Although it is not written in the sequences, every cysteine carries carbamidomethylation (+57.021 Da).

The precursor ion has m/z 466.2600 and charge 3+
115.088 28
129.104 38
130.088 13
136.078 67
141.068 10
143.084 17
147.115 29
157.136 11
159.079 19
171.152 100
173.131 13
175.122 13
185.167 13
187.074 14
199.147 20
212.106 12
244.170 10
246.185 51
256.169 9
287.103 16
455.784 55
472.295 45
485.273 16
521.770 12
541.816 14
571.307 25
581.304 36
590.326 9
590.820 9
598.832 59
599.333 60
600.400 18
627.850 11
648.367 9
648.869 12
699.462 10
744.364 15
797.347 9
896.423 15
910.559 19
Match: AAIVN[Deamidated]KDHSVDVK [0.75]
Annotation: 115.088 a(2) | 129.104 y(1)-H2O | 130.088 y(1)-NH3 | 143.084 b(2) | 147.115 y(1) | 246.185 y(2) | 256.169 b(3) | 521.770 y(9)^2 | 571.307 y(10)^2 | 627.850 y(11)^2

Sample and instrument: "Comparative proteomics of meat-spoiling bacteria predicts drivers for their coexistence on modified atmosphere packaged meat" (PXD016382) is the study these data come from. Sample details: material: bacterial cells; medium: meat simulation medium; time: exponential growth phase. enzyme=trypsin. Fragment spectra were generated by HCD and measured on Q Exactive HF-X.